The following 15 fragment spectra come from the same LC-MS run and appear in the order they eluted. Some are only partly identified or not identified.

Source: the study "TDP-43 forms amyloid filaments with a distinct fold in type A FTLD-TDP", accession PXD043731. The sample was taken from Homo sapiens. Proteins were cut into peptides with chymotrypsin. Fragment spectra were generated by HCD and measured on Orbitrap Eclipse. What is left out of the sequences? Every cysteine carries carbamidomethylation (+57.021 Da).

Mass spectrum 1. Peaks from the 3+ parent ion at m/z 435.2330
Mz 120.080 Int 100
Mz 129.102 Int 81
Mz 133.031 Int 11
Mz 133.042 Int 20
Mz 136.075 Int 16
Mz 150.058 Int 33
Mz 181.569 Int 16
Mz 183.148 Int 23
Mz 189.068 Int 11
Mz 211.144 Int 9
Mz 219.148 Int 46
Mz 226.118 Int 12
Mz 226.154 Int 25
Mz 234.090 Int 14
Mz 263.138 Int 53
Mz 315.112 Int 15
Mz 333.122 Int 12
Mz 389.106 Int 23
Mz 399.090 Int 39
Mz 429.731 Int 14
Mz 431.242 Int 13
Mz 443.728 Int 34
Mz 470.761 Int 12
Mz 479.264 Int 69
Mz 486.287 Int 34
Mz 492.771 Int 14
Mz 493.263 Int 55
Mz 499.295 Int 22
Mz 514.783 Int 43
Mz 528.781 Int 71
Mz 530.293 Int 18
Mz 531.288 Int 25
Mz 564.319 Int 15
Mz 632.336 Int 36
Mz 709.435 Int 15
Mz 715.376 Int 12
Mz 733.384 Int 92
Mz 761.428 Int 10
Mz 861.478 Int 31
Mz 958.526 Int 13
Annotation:
m/z 120.080: F immonium
m/z 133.042: a1
m/z 234.090: a2
m/z 263.138: y2
m/z 315.112: b3-H2O
m/z 333.122: b3
m/z 486.287: y8²⁺
m/z 709.435: PINKKQ internal
m/z 761.428: y6
Peptide: CTAPINKKQPF
ID confidence: very likely, 90%
Alternatives: n/a
Formula: C58H94N16O16S | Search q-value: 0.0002 | Protein's organism: Homo sapiens | Observed mass: 1302.677 Da

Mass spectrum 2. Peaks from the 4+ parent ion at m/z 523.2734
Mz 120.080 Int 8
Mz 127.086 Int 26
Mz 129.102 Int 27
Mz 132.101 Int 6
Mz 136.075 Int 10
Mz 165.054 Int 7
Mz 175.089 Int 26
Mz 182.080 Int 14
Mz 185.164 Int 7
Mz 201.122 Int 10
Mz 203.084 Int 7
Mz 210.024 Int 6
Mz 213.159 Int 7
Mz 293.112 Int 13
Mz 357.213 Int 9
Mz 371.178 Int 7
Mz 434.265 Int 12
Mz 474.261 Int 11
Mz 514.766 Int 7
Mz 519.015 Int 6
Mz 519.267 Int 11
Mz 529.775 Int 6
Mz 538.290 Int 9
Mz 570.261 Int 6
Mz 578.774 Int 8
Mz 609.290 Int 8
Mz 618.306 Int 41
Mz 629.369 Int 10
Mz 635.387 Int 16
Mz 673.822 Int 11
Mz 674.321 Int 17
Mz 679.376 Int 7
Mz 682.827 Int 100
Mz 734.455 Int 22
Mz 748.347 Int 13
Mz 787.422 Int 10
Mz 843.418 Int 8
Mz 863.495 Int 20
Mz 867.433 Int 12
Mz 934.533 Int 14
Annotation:
m/z 136.075: Y immonium
m/z 182.080: y1
m/z 357.213: b3
m/z 519.015: prec-NH3⁴⁺
m/z 519.267: prec-NH3⁴⁺ 13C
m/z 570.261: b10-NH3²⁺
m/z 578.774: b10²⁺
m/z 635.387: y5
m/z 679.376: y12²⁺
m/z 734.455: y6
m/z 787.422: y14²⁺
m/z 863.495: y7
m/z 867.433: y15²⁺
m/z 934.533: y8
Peptide: KEVCSEKTGHAEVVRVVY
ID confidence: very likely, 90%
Alternatives: n/a
Formula: C90H148N26O29S | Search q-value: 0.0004 | Protein's organism: Homo sapiens | Observed mass: 2089.064 Da

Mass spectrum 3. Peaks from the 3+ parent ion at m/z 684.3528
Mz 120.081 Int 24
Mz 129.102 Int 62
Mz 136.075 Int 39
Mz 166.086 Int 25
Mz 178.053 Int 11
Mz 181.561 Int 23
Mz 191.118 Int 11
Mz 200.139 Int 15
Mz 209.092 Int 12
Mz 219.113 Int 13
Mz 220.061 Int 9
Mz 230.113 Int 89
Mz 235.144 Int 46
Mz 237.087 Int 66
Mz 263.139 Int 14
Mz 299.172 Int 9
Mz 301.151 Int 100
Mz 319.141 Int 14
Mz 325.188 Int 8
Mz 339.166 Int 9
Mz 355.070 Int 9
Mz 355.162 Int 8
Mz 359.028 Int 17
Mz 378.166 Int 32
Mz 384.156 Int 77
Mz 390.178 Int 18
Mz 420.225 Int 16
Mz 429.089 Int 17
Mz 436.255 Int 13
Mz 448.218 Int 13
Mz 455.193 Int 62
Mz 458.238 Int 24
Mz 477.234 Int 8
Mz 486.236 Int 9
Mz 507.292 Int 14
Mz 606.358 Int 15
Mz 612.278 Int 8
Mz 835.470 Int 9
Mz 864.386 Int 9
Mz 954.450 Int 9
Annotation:
m/z 120.081: F immonium
m/z 136.075: Y immonium
m/z 166.086: y1
m/z 219.113: y2-H2O
m/z 235.144: a2
m/z 263.139: b2
m/z 299.172: QVA internal
m/z 355.162: PGAE internal
m/z 378.166: b3
m/z 436.255: y4
m/z 477.234: b4
m/z 507.292: y5
m/z 606.358: y6
m/z 835.470: y8
Peptide: VYDVKPGAEEQTQVAKAAF
ID confidence: very likely, 90%
Alternatives: n/a
Formula: C92H143N23O30 | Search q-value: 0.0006 | Protein's organism: Homo sapiens | Observed mass: 2050.037 Da

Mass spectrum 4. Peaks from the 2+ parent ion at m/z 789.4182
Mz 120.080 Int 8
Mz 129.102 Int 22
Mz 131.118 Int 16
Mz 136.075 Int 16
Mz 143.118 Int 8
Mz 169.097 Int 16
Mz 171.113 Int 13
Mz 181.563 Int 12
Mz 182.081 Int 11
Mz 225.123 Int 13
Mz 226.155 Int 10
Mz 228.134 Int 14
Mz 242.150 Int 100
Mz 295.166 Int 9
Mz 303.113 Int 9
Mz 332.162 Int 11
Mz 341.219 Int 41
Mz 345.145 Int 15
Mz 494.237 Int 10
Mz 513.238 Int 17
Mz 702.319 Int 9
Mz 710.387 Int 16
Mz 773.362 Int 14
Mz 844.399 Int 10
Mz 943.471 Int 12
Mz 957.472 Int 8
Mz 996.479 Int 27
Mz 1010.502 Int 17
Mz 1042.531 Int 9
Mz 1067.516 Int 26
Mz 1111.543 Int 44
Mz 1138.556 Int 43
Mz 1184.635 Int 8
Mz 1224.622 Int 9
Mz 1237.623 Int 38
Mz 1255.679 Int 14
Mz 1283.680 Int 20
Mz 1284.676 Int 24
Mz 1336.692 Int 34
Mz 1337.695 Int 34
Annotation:
m/z 136.075: Y immonium
m/z 143.118: VA-CO internal
m/z 171.113: VA internal
m/z 182.081: y1
m/z 225.123: b2-NH3
m/z 228.134: QV internal
m/z 242.150: b2
m/z 295.166: y2
m/z 341.219: b3
m/z 996.479: y10
m/z 1067.516: y11
m/z 1138.556: y12
m/z 1237.623: y13
m/z 1255.679: a14
m/z 1283.680: b14
m/z 1284.676: b14 13C
m/z 1336.692: y14
m/z 1337.695: y14 13C
Peptide: LQVVAAGSRDSGAALY
ID confidence: very likely, 90%
Alternatives: n/a
Formula: C68H112N20O23 | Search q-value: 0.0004 | Protein's organism: Homo sapiens | Observed mass: 1576.822 Da

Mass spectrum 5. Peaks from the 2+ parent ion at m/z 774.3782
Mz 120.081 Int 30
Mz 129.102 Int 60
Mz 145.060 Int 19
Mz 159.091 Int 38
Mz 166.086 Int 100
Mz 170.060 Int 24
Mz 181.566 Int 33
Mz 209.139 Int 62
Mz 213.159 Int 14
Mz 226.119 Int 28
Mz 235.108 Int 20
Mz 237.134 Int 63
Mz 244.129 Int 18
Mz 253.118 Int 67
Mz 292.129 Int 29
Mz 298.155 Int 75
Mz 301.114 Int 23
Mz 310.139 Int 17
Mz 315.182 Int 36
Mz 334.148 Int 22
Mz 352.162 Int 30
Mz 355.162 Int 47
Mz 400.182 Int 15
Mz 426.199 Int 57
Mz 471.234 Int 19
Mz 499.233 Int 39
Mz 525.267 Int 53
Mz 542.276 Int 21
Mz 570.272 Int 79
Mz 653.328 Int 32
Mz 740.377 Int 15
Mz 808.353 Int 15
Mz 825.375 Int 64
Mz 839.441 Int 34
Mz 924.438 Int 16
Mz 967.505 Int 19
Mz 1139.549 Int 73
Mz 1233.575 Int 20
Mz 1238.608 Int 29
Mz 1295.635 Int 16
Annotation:
m/z 120.081: F immonium
m/z 145.060: GS internal
m/z 159.091: W immonium
m/z 166.086: y1
m/z 226.119: PQ internal
m/z 235.108: y2-H2O
m/z 244.129: VGS internal
m/z 253.118: y2
m/z 292.129: y3-H2O
m/z 298.155: b2-NH3
m/z 301.114: QGD internal
m/z 310.139: y3
m/z 315.182: b2
m/z 355.162: PQE internal
m/z 400.182: VQGD internal
m/z 426.199: PQEA internal
m/z 525.267: PQEAV internal
m/z 570.272: b10²⁺
m/z 653.328: PQEAVQ internal
m/z 740.377: b6
m/z 839.441: b7
m/z 967.505: b8
m/z 1139.549: b10
m/z 1233.575: y12
m/z 1238.608: b11
m/z 1295.635: b12
Peptide: WKPQEAVQGDVGSF
ID confidence: near certain, 99%
Alternatives: n/a
Formula: C70H102N18O22 | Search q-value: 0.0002 | Protein's organism: Homo sapiens | Observed mass: 1546.742 Da

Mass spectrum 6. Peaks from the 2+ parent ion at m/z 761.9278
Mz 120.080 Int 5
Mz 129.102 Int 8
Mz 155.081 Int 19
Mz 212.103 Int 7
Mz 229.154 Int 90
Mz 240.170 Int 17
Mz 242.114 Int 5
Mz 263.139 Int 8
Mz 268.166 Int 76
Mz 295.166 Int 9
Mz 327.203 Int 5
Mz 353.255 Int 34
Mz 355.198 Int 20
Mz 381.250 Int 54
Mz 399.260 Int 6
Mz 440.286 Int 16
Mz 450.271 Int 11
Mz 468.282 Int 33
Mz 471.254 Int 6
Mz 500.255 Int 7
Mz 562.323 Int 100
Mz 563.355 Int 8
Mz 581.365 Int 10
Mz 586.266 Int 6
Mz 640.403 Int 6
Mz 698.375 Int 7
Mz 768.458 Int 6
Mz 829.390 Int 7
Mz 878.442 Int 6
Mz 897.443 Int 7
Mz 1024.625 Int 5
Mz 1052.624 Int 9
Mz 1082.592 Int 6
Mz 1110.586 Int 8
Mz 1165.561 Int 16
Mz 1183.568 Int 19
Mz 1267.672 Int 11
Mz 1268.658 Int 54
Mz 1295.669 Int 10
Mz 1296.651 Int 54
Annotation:
m/z 640.403: b6
m/z 698.375: y7
m/z 768.458: b7
Peptide: KEVIAVQGPPDGTVL
ID confidence: toss-up, 60%
Alternatives: n/a
Observed mass: 1521.841 Da

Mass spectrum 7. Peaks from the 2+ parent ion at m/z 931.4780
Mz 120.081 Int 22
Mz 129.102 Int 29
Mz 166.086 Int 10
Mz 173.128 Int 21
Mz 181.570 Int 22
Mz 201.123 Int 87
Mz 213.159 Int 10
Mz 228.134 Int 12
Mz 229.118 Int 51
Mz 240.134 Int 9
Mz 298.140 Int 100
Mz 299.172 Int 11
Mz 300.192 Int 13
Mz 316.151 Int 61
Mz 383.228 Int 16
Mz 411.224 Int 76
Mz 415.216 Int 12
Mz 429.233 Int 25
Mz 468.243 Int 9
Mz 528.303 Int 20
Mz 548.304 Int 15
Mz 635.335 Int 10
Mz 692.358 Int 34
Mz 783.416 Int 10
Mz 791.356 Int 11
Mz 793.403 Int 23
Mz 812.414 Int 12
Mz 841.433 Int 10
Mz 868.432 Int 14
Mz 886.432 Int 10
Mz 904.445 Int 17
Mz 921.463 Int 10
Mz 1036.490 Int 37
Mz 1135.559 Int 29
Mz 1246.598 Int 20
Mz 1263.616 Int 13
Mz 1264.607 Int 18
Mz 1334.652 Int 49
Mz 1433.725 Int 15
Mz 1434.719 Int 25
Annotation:
m/z 201.123: a2
m/z 213.159: IV internal
m/z 228.134: y2-H2O
m/z 229.118: b2
m/z 298.140: b3-H2O
m/z 299.172: VAQ internal
m/z 300.192: SIV internal
m/z 316.151: b3
m/z 411.224: b4-H2O
m/z 429.233: b4
m/z 528.303: b5
m/z 548.304: y5
m/z 635.335: y6
m/z 692.358: y7
m/z 793.403: y8
m/z 904.445: y9-NH3
m/z 921.463: y9
m/z 1036.490: y10
m/z 1135.559: y11
m/z 1246.598: y12-NH3
m/z 1263.616: y12
m/z 1334.652: y13
m/z 1433.725: y14
m/z 1434.719: y14 13C
Peptide: DISIVAQVDQTGSKSSNL
ID confidence: near certain, 99%
Alternatives: n/a
Formula: C77H132N22O31 | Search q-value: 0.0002 | Protein's organism: Homo sapiens | Observed mass: 1860.941 Da

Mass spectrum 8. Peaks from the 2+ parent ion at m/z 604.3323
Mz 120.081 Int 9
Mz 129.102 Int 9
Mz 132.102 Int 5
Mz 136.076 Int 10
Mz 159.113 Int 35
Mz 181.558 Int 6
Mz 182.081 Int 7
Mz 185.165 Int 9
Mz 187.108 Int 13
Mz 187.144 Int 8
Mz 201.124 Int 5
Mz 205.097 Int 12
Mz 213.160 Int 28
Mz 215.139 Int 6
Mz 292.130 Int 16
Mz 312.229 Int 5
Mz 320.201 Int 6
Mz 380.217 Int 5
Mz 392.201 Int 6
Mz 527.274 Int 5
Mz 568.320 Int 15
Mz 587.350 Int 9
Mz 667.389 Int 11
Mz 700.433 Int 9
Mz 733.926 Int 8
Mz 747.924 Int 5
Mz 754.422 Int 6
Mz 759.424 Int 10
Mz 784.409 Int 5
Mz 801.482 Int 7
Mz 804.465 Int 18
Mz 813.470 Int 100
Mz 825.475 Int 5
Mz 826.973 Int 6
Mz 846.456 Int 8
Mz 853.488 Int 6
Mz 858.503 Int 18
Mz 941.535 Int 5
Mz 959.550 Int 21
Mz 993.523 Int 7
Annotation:
m/z 120.081: F immonium
m/z 132.102: y1
m/z 187.144: a2
m/z 201.124: y2-H2O
m/z 215.139: b2
m/z 380.217: y7²⁺
m/z 759.424: y7
m/z 846.456: y8
m/z 993.523: y9
Peptide: LTFSPSEVKSL
ID confidence: very likely, 90%
Alternatives: n/a
Formula: C55H90N12O18 | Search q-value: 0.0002 | Protein's organism: Homo sapiens | Observed mass: 1206.650 Da
Probably mixed in: SVPGRGTVVTGTLERGIL (3+), giving b2 187.108, y5 587.350, y6 700.433, b8 754.422, y7 801.482, b9 853.488, y8 858.503, y9 959.550

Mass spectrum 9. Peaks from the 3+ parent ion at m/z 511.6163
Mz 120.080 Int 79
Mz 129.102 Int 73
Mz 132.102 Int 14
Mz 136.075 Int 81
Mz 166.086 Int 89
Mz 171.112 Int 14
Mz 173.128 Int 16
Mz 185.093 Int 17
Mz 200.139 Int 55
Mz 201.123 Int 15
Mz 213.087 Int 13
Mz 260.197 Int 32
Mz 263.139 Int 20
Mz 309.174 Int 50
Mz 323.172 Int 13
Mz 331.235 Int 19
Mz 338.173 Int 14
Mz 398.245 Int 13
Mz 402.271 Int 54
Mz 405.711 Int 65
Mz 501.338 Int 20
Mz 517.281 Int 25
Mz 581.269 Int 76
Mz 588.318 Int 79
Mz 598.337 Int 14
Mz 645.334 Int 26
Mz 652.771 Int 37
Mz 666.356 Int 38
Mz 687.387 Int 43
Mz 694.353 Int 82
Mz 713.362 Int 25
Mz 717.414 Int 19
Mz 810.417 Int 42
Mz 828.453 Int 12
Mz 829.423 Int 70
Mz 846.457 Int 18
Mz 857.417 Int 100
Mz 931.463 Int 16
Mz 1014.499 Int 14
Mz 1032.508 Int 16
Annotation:
m/z 132.102: y1
m/z 260.197: y2
m/z 331.235: y3
m/z 402.271: y4
m/z 501.338: y5
m/z 517.281: b5
m/z 588.318: b6
m/z 687.387: b7
m/z 717.414: y7
m/z 828.453: y8-H2O
m/z 829.423: y8-NH3
m/z 846.457: y8
m/z 931.463: b9
m/z 1014.499: b10-H2O
m/z 1032.508: b10
Peptide: KSLGMAVEDTVAAKL
ID confidence: near certain, 99%
Alternatives: n/a
Formula: C66H117N17O22S | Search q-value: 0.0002 | Protein's organism: Homo sapiens | Observed mass: 1531.827 Da

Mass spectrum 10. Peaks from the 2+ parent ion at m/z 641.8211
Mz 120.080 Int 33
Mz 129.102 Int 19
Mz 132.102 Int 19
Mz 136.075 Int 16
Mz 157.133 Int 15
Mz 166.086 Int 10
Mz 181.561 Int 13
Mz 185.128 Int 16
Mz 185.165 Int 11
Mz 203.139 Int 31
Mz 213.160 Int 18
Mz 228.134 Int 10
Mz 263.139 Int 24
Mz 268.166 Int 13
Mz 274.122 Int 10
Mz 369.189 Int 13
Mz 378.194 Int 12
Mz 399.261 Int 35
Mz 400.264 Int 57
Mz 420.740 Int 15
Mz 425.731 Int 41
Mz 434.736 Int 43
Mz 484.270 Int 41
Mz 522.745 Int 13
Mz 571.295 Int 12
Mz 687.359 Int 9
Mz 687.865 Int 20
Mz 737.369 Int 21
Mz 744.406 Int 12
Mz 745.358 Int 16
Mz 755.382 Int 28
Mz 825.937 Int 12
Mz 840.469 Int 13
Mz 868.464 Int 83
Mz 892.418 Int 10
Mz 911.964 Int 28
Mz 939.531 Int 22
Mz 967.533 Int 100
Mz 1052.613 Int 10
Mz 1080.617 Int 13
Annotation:
m/z 120.080: F immonium
m/z 132.102: y1
m/z 185.128: y2-H2O
m/z 203.139: y2
m/z 274.122: b2
m/z 745.358: b6
m/z 892.418: b7
Peptide: LCDKLDFSTAL
ID confidence: very likely, 90%
Alternatives: n/a
Formula: C56H91N13O19S | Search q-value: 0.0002 | Protein's organism: Homo sapiens | Observed mass: 1281.628 Da

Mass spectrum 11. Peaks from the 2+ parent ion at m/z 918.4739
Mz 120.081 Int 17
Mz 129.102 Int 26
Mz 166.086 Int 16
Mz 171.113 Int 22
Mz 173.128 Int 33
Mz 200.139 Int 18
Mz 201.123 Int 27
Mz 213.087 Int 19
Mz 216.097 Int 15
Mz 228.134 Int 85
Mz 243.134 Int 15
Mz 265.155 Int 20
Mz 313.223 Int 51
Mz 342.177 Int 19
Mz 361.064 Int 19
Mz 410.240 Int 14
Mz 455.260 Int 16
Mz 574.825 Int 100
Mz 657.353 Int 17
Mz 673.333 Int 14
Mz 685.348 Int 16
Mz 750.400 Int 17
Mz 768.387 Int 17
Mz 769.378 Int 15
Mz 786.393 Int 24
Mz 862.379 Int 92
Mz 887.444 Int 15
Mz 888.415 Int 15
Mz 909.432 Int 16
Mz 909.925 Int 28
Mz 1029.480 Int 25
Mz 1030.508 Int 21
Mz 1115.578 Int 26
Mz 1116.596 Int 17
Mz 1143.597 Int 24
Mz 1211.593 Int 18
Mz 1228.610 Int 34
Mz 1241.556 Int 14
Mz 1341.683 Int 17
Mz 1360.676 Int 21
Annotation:
m/z 120.081: F immonium
m/z 166.086: y1
m/z 171.113: b2
m/z 200.139: a3
m/z 228.134: b3
m/z 265.155: y2
m/z 313.223: KAL internal
m/z 342.177: GGLN internal
m/z 455.260: b5
m/z 657.353: a7
m/z 685.348: b7
m/z 768.387: b8-H2O
m/z 769.378: b8-NH3
m/z 786.393: b8
m/z 1029.480: b10
m/z 1211.593: b12-NH3
m/z 1228.610: b12
m/z 1341.683: b13
Peptide: IGGLNTETNEKALETVF
ID confidence: near certain, 99%
Alternatives: n/a
Formula: C80H130N20O29 | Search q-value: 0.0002 | Protein's organism: Homo sapiens | Observed mass: 1834.933 Da

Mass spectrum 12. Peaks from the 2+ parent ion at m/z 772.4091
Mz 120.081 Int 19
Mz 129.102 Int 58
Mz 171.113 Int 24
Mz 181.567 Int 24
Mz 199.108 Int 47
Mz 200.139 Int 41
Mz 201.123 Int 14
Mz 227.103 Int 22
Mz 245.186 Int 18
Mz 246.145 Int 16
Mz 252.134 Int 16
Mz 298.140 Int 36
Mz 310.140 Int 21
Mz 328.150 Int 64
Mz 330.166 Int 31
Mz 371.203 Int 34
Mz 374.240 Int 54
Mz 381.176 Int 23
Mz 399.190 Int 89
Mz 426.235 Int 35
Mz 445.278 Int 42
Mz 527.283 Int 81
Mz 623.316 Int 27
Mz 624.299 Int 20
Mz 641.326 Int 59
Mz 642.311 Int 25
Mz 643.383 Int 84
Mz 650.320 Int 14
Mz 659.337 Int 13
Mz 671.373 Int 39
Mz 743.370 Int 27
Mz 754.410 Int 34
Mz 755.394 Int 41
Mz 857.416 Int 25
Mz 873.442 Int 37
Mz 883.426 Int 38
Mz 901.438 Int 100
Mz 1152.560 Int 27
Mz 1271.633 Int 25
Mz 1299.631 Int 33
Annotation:
m/z 120.081: F immonium
m/z 245.186: y2
m/z 252.134: PPG internal
m/z 643.383: y6
m/z 650.320: b13²⁺
m/z 743.370: b7
m/z 873.442: a9
m/z 883.426: b9-H2O
m/z 901.438: b9
m/z 1152.560: b12
m/z 1271.633: a13
m/z 1299.631: b13
Peptide: ERLTGADGTPPGFLL
ID confidence: very likely, 90%
Alternatives: n/a
Formula: C69H110N18O22 | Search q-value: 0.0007 | Protein's organism: Homo sapiens | Observed mass: 1542.804 Da

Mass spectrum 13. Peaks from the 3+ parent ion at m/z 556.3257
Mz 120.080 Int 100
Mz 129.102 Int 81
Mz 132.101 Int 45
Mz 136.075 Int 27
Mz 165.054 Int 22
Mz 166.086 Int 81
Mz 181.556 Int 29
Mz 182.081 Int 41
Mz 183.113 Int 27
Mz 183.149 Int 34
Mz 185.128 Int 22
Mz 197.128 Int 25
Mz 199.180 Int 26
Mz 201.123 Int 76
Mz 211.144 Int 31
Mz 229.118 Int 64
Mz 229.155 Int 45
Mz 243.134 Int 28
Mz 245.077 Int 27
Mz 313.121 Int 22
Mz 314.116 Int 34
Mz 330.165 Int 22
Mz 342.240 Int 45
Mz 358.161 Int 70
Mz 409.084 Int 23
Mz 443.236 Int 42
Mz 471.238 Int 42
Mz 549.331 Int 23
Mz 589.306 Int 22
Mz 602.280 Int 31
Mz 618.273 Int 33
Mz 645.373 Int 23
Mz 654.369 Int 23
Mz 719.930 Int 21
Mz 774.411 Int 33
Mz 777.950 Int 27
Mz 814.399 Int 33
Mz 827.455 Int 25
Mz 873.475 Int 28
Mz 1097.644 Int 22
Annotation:
m/z 132.101: y1
m/z 201.123: a2
m/z 229.118: b2
m/z 330.165: a3
m/z 342.240: y3
m/z 358.161: b3
m/z 471.238: b4
m/z 549.331: y10²⁺
m/z 654.369: b12-H2O²⁺
m/z 719.930: y13²⁺
m/z 827.455: b7
m/z 1097.644: y10
Peptide: LDEIVKEVEAKAPIL
ID confidence: near certain, 99%
Alternatives: n/a
Formula: C76H131N17O24 | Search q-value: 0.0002 | Protein's organism: Homo sapiens | Observed mass: 1665.955 Da

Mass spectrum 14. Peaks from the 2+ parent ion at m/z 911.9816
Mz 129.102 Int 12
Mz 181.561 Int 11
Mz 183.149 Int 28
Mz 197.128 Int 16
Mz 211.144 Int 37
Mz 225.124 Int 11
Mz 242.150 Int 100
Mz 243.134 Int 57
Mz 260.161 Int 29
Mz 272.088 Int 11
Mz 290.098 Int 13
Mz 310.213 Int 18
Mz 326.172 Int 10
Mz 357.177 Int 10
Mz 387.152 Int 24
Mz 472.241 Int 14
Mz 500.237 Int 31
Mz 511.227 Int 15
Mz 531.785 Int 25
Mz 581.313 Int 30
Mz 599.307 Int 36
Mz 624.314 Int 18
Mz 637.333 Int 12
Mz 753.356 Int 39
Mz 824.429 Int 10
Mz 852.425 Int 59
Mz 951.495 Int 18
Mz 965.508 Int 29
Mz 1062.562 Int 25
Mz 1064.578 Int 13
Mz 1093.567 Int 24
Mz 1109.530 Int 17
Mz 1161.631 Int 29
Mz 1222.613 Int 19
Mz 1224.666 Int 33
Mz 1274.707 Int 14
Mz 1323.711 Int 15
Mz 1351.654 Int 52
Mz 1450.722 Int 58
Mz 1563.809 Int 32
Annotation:
m/z 183.149: PL-CO internal
m/z 211.144: PL internal
m/z 242.150: y2-H2O
m/z 243.134: y2-NH3
m/z 260.161: y2
m/z 272.088: b3-H2O
m/z 290.098: b3
m/z 310.213: PLV internal
m/z 326.172: DPL internal
m/z 387.152: b4
m/z 472.241: a5
m/z 500.237: b5
m/z 599.307: b6
m/z 1109.530: b11
m/z 1222.613: b12
m/z 1224.666: y11
m/z 1351.654: b13
m/z 1450.722: b14
m/z 1563.809: b15
Peptide: SSDPLVSQSAHLEVIQL
ID confidence: near certain, 99%
Alternatives: n/a
Formula: C79H131N21O28 | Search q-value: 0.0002 | Protein's organism: Homo sapiens | Observed mass: 1821.949 Da

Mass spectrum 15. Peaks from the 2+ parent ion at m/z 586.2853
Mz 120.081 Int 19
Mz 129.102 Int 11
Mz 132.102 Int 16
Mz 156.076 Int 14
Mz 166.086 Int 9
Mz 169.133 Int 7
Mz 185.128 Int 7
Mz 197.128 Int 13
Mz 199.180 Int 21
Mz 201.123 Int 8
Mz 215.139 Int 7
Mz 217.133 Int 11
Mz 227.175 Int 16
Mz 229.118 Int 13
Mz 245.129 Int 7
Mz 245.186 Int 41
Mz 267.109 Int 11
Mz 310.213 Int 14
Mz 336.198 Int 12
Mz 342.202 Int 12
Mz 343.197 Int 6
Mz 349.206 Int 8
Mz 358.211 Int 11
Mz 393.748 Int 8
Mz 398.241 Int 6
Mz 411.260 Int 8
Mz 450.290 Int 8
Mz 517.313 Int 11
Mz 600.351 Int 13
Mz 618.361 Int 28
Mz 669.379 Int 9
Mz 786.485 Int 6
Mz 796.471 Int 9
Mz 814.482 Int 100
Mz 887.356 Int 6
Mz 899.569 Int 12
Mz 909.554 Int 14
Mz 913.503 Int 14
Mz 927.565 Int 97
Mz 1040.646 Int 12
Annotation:
m/z 132.102: y1
m/z 227.175: y2-H2O
m/z 245.186: y2
Peptide: [-17.0265]-QYSDALEHLL
ID confidence: toss-up, 60%
Alternatives: n/a
Observed mass: 1170.556 Da